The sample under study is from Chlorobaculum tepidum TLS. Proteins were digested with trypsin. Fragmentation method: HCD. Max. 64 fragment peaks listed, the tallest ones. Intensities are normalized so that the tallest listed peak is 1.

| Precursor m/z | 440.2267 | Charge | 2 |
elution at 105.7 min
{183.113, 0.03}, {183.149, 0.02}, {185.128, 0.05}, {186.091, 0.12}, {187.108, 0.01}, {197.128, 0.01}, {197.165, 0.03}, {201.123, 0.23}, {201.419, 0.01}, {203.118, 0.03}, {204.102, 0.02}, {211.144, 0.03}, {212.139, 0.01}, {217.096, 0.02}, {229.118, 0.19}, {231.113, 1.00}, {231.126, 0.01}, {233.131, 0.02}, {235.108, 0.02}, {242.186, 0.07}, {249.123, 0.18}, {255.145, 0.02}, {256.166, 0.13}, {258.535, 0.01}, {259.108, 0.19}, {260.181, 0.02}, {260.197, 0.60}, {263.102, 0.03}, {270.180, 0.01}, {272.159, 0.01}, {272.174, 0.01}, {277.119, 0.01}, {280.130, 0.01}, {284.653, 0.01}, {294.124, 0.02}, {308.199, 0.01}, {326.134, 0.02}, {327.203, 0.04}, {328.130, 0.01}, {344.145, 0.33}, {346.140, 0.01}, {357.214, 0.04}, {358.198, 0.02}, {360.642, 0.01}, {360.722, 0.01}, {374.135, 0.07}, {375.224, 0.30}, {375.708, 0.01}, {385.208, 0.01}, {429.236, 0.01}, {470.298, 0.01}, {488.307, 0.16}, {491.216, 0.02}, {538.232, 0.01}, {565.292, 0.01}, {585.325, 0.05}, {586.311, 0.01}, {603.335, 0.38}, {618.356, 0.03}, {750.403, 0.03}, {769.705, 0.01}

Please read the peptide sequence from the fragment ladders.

Precursor: m/z 440.2267; charge: 2+; neutral mass: 878.439 Da.

Reading the y ions from the C-terminus, with water plus a proton (19.018) as the start:
y2 260.197: +241.179 = a gap that fits K + L/I (order open)
y3 375.224: +115.027 = D
y4 488.307: +113.083 = L/I
y5 603.335: +115.028 = D
y6 750.403: +147.068 = F
How far from the last y ion to MH+? 129.04 = E

Combined: EFDLD[241.179 Da]. These steps give only the mass of each gap. Leu and Ile weigh the same, so both are written L.

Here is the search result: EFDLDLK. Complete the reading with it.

241.179 = LK (calculated 241.179)
Its calculated mass is 878.439 Da, and the precursor gives 878.439.

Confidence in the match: 99%
Labelled peaks:
260.20  y2+
375.22  y3+
488.31  y4+
603.34  y5+
750.40  y6+
375.71  y6++
277.12  b2+
242.19  y2-H2O+
357.21  y3-H2O+
358.20  y3-NH3+
470.30  y4-H2O+
585.33  y5-H2O+
586.31  y5-NH3+
259.11  b2-H2O+
374.14  b3-H2O+
249.12  a2+
201.12  int DL-CO
229.12  int DL
235.11  int FD-CO
263.10  int FD
344.15  int DLD
491.22  int FDLD